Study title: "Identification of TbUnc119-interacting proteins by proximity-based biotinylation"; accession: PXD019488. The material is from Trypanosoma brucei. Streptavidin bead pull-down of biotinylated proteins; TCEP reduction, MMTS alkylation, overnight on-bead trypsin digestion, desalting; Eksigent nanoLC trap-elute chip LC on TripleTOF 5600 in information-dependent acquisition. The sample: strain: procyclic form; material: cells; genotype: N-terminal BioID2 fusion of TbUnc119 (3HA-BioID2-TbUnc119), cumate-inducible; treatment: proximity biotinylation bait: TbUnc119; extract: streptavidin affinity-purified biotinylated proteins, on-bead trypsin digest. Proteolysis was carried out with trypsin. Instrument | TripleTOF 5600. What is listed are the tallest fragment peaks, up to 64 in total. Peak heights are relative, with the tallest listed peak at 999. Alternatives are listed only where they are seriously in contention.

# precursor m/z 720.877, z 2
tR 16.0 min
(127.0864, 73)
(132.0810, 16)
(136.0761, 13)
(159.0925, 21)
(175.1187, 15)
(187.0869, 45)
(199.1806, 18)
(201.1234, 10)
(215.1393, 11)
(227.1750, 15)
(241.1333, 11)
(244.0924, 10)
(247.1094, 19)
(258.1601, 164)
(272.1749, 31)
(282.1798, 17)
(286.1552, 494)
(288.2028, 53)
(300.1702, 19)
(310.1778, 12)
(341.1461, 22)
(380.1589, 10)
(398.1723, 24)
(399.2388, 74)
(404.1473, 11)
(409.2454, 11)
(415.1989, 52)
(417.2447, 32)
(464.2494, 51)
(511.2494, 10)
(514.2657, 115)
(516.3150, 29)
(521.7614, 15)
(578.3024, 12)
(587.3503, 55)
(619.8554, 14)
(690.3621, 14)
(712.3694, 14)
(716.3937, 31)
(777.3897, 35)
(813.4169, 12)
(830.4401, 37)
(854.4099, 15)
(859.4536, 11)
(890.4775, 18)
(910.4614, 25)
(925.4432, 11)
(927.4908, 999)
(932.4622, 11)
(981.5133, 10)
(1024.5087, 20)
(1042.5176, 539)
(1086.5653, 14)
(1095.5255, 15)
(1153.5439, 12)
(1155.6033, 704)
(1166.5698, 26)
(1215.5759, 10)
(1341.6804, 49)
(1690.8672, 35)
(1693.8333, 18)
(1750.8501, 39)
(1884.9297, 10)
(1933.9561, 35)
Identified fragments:
mz,ion
159.09,immonium W
175.12,y1
244.09,int NE
258.16,a2
272.17,int WL-CO
286.16,b2
288.20,y2
300.17,int WL
341.15,int PNE
399.24,b3
415.20,int WLD
417.24,y3
464.25,y8(2+)
511.25,int PNEAV
514.27,b4
516.32,y4
521.76,y9(2+)
578.30,y10(2+)
587.35,y5
712.37,precursor-NH3(2+)
716.39,y6
813.42,y7-NH3
830.44,y7
854.41,b7
910.46,y8-NH3
925.44,b8
927.49,y8
1024.51,b9
1042.52,y9
1153.54,b10
1155.60,y10
1341.68,y11
Sequence: VWLDPNEAVEIR
Assignment confidence: almost certain, 99%
Modified residues: none
Formula: C65H101N17O20
Calculated mass: 1439.7409 Da
Explained intensity: 86%
Taxon: Trypanosoma brucei
Measured neutral mass: 1439.739 Da